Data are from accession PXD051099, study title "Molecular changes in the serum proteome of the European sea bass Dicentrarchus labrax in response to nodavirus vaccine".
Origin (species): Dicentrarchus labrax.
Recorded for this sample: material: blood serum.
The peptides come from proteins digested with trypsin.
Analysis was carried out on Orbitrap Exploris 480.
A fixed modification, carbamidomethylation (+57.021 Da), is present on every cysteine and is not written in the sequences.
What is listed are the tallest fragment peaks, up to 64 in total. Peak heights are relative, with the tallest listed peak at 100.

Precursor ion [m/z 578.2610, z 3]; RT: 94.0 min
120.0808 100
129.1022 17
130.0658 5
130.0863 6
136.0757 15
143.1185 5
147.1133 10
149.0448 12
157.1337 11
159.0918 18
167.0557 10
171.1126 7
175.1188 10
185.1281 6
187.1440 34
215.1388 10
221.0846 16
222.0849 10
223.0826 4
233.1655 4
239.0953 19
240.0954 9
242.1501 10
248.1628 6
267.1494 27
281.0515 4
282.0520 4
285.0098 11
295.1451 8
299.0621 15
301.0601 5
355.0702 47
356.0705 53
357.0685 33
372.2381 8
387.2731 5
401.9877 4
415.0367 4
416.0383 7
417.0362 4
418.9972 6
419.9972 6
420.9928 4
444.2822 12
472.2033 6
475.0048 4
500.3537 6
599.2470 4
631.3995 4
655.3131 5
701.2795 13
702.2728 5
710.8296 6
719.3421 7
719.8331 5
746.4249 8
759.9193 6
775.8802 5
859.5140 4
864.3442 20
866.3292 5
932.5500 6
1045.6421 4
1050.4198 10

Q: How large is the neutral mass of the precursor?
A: 1731.761 Da. Working: subtract the proton mass 1.00728 from the m/z, then multiply by 3.

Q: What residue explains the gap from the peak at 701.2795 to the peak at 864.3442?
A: Gap: 163.0647 | Match: tyrosine (Y) | Residue mass: 163.0633

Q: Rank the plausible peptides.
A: FFLGAFWYNDCHR
ID confidence: 99%

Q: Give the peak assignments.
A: 120.08 = immonium F, 267.15 = a2, 864.34 = y6, 159.09 = immonium W, 136.08 = immonium Y, 701.28 = y5, 1050.42 = y7, 242.15 = int. LGA, 175.12 = y1, 295.15 = b2, 472.20 = y3, 599.25 = y8++

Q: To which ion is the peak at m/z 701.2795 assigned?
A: The peak at m/z 701.2795 is assigned to y5, which represents the last 5 residues (NDCHR), charge 1+.

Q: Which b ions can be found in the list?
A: b2.

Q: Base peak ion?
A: The ion observed at m/z 120.0808 is immonium F. It represents the immonium ion of phenylalanine.

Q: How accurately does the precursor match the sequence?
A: The theoretical value, m/z 578.2612, yields a relative error of -0.3 ppm.